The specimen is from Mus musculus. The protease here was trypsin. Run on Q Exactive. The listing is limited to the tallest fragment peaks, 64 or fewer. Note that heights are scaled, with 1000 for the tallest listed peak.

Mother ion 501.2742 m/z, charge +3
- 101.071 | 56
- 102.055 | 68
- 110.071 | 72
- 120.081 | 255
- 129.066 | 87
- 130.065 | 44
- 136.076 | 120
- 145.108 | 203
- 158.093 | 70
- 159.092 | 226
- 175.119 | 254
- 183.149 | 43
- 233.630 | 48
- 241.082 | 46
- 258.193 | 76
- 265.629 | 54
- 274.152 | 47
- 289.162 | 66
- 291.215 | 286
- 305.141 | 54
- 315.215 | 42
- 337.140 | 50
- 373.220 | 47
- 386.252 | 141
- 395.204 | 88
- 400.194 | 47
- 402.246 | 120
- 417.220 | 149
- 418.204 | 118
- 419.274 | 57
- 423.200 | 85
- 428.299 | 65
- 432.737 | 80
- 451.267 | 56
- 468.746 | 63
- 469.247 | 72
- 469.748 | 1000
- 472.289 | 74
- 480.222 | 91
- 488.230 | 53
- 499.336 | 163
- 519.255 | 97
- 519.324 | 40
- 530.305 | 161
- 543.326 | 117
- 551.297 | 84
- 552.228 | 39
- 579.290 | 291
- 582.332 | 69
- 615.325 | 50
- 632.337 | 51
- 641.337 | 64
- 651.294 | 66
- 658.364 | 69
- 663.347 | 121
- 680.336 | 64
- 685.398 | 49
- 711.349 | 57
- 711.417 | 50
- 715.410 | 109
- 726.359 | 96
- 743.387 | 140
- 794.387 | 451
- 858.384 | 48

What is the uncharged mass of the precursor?
1500.801 Da, calculated as (m/z − 1.00728) × 3.

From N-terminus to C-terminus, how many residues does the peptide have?
Length: 11 residues.

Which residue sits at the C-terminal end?
Arginine (R)

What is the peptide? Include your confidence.
[iTRAQ4plex]-LQLTDEQLQNR
Est. probability: 0.99

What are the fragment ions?
y1 175.119 | tag ion 145.108 | b3 499.336 | y4 530.305 | y3 417.220 | b2 386.252 | b5 715.410 | b1 258.193 | y1-NH3 158.093 | y5 658.364 | Imm-E 102.055 | y2 289.162 | y5-NH3 641.337 | Imm-Q 101.071 | y3-NH3 400.194

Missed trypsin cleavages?
None present.

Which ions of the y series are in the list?
y1, y2, y3, y4 and y5.